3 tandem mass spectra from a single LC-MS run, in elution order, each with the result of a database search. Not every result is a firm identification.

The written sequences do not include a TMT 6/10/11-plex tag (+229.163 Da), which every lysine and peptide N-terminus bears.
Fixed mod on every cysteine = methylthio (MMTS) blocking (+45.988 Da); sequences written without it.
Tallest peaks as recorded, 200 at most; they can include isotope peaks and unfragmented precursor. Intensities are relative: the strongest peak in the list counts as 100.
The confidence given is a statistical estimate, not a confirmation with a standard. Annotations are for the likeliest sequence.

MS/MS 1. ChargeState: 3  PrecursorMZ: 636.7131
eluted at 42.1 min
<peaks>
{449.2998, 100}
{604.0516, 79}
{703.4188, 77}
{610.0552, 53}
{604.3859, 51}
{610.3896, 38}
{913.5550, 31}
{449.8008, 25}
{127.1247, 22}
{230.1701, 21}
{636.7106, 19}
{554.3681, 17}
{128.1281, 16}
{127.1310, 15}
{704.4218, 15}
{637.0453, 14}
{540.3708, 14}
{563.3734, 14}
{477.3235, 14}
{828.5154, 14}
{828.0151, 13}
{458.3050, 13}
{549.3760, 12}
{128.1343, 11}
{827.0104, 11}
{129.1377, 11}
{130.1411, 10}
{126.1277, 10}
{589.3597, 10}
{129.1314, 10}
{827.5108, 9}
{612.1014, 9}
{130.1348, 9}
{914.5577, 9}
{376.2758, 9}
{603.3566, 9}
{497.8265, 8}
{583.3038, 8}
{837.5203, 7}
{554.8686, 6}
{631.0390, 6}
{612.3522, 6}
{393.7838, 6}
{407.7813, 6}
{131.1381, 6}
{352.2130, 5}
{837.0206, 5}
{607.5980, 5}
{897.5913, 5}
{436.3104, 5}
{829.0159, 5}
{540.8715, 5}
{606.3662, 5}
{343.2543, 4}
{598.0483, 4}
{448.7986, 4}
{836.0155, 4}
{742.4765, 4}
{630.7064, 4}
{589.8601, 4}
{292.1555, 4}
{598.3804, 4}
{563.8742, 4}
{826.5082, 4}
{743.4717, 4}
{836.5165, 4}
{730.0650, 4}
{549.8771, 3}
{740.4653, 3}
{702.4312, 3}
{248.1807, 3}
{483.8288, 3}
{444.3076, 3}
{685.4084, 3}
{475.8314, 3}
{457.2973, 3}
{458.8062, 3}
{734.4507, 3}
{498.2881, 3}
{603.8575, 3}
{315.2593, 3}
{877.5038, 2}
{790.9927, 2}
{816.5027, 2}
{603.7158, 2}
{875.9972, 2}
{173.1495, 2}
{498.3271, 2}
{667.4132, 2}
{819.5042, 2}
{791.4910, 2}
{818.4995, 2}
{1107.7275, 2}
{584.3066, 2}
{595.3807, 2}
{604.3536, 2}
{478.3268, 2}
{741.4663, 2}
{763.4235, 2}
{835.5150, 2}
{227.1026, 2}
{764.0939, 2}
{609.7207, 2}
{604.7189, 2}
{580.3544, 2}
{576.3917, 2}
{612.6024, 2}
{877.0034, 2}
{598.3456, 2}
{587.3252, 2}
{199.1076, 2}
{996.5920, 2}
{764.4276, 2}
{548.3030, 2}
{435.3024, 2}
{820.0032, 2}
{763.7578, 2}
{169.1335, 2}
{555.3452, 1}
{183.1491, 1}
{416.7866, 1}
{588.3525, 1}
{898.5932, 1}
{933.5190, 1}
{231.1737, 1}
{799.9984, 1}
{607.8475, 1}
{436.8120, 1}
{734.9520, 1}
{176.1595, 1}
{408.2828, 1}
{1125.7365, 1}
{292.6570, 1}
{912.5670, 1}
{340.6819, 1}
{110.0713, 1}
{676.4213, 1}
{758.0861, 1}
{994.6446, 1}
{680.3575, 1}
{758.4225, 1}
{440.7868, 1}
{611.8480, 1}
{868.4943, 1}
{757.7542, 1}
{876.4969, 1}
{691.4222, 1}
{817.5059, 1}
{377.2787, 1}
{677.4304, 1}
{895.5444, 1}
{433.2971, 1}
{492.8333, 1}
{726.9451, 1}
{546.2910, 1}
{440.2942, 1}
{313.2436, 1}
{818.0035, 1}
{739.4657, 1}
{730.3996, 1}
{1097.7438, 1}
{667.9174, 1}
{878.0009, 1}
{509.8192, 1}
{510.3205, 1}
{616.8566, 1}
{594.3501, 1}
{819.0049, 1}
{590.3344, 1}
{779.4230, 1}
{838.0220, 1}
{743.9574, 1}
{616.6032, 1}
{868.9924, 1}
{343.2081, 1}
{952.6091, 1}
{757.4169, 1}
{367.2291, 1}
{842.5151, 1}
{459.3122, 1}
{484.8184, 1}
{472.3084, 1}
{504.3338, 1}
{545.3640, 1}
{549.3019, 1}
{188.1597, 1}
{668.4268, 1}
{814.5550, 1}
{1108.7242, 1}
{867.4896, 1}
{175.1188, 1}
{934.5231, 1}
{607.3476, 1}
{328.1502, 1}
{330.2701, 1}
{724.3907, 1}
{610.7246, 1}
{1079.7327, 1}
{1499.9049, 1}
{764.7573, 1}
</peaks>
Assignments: [(126.1277, "reporter"), (127.1247, "reporter"), (127.1310, "reporter"), (128.1281, "reporter"), (128.1343, "reporter"), (129.1314, "reporter"), (129.1377, "reporter"), (130.1348, "reporter"), (130.1411, "reporter"), (131.1381, "reporter"), (230.1701, "cleaved tag"), (231.1737, "cleaved tag iso1"), (315.2593, "a1+"), (343.2081, "y4-NH3++"), (343.2543, "b1+"), (376.2758, "y1+"), (377.2787, "y1+ iso1"), (407.7813, "b3++"), (408.2828, "b3++ iso1"), (449.2998, "b4-H3PO4++"), (449.8008, "b4-H3PO4++ iso1"), (457.2973, "b2+"), (459.3122, "y2-H2O+"), (477.3235, "y2+"), (478.3268, "y2+ iso1"), (497.8265, "b5-H3PO4++"), (498.2881, "b4++"), (498.3271, "b5-H3PO4++ iso1"), (554.3681, "b6-H3PO4++"), (554.8686, "b6-H3PO4++ iso1"), (588.3525, "y3-NH3+"), (589.3597, "y3-NH3+ iso1"), (594.3501, "b6-H2O++"), (603.3566, "b6++"), (603.8575, "b6++ iso1"), (604.3536, "b6++ iso2"), (630.7064, "precursor-NH3+++"), (631.0390, "precursor-NH3+++ iso1"), (685.4084, "y4-NH3+"), (702.4312, "y4+"), (814.5550, "b3+"), (895.5444, "y6-NH3+"), (897.5913, "b4-H3PO4+"), (898.5932, "b4-H3PO4+ iso1"), (912.5670, "y6+"), (994.6446, "b5-H3PO4+"), (1107.7275, "b6-H3PO4+"), (1108.7242, "b6-H3PO4+ iso1")]
Peptide matches:
1. LNKT(ph)PIPQTK at M+1 - uncertain, 40%

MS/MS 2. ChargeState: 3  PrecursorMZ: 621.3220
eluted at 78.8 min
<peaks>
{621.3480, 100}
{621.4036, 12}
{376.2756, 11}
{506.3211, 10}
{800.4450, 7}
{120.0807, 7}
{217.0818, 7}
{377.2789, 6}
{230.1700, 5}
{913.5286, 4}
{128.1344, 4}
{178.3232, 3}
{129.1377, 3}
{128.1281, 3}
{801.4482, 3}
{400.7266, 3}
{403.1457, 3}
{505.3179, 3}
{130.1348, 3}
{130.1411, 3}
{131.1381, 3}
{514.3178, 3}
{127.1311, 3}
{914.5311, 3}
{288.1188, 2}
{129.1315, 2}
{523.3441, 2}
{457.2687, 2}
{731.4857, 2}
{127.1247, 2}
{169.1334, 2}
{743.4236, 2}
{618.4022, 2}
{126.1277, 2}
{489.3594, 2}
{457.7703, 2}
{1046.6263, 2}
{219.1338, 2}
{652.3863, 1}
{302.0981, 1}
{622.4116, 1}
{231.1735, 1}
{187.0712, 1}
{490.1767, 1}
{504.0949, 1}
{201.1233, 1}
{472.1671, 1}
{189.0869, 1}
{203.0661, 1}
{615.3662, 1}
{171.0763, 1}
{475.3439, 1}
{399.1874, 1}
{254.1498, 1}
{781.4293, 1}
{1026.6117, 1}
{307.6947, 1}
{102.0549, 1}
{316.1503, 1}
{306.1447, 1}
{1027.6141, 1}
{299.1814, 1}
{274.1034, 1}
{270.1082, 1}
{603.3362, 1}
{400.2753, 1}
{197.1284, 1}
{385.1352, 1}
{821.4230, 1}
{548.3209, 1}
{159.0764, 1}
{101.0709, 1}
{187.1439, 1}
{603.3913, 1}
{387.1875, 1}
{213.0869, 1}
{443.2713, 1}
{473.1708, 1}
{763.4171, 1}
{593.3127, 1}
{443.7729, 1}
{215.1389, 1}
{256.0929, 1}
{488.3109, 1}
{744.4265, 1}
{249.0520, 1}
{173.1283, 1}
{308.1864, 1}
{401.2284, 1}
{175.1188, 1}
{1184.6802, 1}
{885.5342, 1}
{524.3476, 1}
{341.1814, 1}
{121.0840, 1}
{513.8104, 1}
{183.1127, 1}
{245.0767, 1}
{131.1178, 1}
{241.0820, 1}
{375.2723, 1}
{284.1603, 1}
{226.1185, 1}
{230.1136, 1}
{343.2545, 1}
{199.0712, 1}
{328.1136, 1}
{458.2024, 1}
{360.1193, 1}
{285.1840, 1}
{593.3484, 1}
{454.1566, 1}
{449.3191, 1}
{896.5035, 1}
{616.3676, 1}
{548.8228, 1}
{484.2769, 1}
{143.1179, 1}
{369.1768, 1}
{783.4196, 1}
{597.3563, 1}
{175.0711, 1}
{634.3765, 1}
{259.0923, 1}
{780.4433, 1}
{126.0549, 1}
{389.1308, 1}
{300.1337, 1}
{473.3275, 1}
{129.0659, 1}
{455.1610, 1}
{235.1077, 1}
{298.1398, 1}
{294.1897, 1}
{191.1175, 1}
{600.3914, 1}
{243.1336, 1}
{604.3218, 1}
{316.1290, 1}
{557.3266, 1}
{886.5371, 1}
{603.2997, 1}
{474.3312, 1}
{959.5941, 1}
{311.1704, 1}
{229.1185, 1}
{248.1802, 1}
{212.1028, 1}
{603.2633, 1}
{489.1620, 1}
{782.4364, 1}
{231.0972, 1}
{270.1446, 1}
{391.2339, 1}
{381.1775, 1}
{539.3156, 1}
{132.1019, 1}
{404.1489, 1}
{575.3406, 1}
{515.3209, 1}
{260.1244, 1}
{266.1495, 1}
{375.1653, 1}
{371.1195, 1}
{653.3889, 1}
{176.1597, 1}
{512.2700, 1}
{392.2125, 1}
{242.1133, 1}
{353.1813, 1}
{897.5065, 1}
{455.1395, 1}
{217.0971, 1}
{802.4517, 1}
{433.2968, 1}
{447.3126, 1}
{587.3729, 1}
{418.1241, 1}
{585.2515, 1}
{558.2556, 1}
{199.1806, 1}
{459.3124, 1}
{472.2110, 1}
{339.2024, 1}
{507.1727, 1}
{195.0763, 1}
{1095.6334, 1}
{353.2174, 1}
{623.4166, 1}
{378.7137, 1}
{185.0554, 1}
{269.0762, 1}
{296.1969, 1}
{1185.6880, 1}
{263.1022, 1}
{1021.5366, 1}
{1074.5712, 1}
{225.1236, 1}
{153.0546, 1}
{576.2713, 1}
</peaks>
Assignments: [(101.0709, "imm(Q)"), (120.0807, "imm(F)"), (121.0840, "imm(F) iso1"), (126.1277, "reporter"), (127.1247, "reporter"), (127.1311, "reporter"), (128.1281, "reporter"), (128.1344, "reporter"), (129.1315, "reporter"), (129.1377, "reporter"), (130.1348, "reporter"), (130.1411, "reporter"), (131.1381, "reporter"), (230.1700, "cleaved tag"), (231.1735, "cleaved tag iso1"), (343.2545, "b1+"), (400.2753, "b2+"), (514.3178, "b3+"), (515.3209, "b3+ iso1"), (587.3729, "a4+"), (597.3563, "b4-H2O+"), (615.3662, "b4+"), (616.3676, "b4+ iso1"), (743.4236, "b5+"), (744.4265, "b5+ iso1"), (783.4196, "b6-NH3+"), (800.4450, "b6+"), (801.4482, "b6+ iso1"), (802.4517, "b6+ iso2"), (885.5342, "a7+"), (886.5371, "a7+ iso1"), (896.5035, "b7-NH3+"), (897.5065, "b7-NH3+ iso1"), (913.5286, "b7+"), (914.5311, "b7+ iso1"), (1021.5366, "y10-H3PO4+"), (1026.6117, "b8+"), (1027.6141, "b8+ iso1"), (1095.6334, "b9-H2O+"), (1184.6802, "b10+"), (1185.6880, "b10+ iso1")]
Peptide matches:
1. LGNTQGIISAFS(ph)TIM - uncertain, 50%
2. LGNTQGIISAFST(ph)IM - outside chance, 25%
3. LGNTQGIIS(ph)AFSTIM - outside chance, 25%
Localization is not certain.

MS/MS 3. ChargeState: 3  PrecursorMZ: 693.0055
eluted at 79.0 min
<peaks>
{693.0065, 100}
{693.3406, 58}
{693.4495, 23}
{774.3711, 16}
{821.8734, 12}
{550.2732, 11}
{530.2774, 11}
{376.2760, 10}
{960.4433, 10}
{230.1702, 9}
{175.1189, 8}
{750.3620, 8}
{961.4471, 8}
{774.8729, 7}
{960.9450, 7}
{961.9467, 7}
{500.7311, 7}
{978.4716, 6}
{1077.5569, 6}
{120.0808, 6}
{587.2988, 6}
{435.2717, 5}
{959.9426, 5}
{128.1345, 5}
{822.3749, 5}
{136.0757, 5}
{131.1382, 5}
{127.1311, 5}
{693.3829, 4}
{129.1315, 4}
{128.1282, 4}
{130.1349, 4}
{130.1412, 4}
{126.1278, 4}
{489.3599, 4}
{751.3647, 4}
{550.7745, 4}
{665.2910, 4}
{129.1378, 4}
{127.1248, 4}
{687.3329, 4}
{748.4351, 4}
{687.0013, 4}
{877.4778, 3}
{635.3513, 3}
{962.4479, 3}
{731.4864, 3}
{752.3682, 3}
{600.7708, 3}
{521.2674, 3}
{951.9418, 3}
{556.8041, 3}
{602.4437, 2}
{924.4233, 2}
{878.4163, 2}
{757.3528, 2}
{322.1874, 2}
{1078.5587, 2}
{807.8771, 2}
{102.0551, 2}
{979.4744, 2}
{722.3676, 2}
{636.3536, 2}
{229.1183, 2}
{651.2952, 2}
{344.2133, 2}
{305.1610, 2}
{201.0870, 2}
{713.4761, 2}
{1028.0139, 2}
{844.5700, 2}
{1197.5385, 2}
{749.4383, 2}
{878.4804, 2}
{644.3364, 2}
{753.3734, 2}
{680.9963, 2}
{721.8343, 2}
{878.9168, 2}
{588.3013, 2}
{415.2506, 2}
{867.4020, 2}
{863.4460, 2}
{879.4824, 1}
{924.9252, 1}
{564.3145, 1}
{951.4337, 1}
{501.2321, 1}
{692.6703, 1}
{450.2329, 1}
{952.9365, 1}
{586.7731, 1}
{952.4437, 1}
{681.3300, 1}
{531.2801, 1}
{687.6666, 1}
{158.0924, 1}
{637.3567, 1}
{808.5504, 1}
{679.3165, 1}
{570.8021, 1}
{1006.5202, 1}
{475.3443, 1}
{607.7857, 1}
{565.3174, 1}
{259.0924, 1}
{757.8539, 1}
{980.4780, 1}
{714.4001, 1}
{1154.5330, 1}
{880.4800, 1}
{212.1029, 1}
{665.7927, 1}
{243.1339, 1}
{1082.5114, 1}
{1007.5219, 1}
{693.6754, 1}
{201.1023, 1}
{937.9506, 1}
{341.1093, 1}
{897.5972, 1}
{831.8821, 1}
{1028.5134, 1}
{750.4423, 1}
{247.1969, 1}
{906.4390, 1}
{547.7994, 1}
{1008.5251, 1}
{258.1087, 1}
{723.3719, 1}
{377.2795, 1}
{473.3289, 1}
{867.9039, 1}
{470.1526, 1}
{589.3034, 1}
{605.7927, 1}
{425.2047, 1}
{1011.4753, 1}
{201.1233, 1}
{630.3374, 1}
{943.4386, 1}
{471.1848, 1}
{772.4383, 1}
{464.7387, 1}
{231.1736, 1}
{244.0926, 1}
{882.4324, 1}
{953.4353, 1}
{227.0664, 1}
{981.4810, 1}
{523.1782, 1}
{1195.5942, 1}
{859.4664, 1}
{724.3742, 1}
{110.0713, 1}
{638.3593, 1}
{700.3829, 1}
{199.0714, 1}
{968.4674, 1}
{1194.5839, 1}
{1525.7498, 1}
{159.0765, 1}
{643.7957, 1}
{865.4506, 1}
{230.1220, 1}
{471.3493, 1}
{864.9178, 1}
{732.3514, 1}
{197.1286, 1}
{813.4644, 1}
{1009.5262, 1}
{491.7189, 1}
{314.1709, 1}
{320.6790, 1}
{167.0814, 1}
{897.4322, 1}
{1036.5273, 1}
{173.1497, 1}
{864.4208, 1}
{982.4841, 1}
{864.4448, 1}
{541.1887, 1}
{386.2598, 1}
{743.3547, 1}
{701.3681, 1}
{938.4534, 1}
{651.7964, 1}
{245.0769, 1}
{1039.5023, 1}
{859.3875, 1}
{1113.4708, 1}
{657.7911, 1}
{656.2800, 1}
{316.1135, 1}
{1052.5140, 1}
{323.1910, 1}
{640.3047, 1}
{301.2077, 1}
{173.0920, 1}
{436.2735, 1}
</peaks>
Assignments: [(102.0551, "imm(E)"), (120.0808, "imm(F)"), (126.1278, "reporter"), (127.1248, "reporter"), (127.1311, "reporter"), (128.1282, "reporter"), (128.1345, "reporter"), (129.1315, "reporter"), (129.1378, "reporter"), (130.1349, "reporter"), (130.1412, "reporter"), (131.1382, "reporter"), (136.0757, "imm(Y)"), (158.0924, "y1-NH3+"), (175.1189, "y1+"), (230.1702, "cleaved tag"), (231.1736, "cleaved tag iso1"), (244.0926, "int. ADG"), (305.1610, "y2-NH3+"), (314.1709, "int. ELA"), (322.1874, "y2+"), (323.1910, "y2+ iso1"), (344.2133, "b1+"), (415.2506, "b2+"), (435.2717, "y3+"), (436.2735, "y3+ iso1"), (471.1848, "int. GYID(na)"), (530.2774, "b3+"), (531.2801, "b3+ iso1"), (564.3145, "y4+"), (587.2988, "b4+"), (588.3013, "b4+ iso1"), (589.3034, "b4+ iso2"), (607.7857, "y10++"), (635.3513, "y5+"), (636.3536, "y5+ iso1"), (637.3567, "y5+ iso2"), (638.3593, "y5+ iso3"), (687.0013, "precursor-H2O+++"), (687.3329, "precursor-H2O+++ iso1"), (687.6666, "precursor-H2O+++ iso2"), (693.0065, "precursor+++"), (693.3406, "precursor+++ iso1"), (693.6754, "precursor+++ iso2"), (722.3676, "a5+"), (723.3719, "a5+ iso1"), (724.3742, "a5+ iso2"), (732.3514, "b5-H2O+"), (748.4351, "y6+"), (749.4383, "y6+ iso1"), (750.3620, "b5+"), (750.4423, "y6+ iso2"), (751.3647, "b5+ iso1"), (752.3682, "b5+ iso2"), (753.3734, "b5+ iso3"), (774.3711, "y13++"), (774.8729, "y13++ iso1"), (831.8821, "y14++"), (859.4664, "y7-H2O+"), (863.4460, "b6+"), (864.4448, "b6+ iso1"), (865.4506, "b6+ iso2"), (867.4020, "y15++"), (867.9039, "y15++ iso1"), (877.4778, "y7+"), (878.4804, "y7+ iso1"), (879.4824, "y7+ iso2"), (880.4800, "y7+ iso3"), (1006.5202, "y8+"), (1007.5219, "y8+ iso1"), (1008.5251, "y8+ iso2"), (1009.5262, "y8+ iso3"), (1077.5569, "y9+"), (1078.5587, "y9+ iso1"), (1197.5385, "y10-NH3+")]
Peptide matches:
1. NADGYIDAEELAEIFR with a sodium ion in place of a proton (+21.982 Da); the site is not settled - probable, 90%

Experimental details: The origin of the sample is Mus musculus. Experimental condition: strain: C57BL/6J; material: quadriceps muscle; extract: TiO2 phosphopeptide enrichment (acetyl-lysine flow-through); sex: male; mixed groups: young, aged, aged + Corylin, pooled reference. Digestion protease: trypsin. Instrument: Orbitrap Fusion Lumos.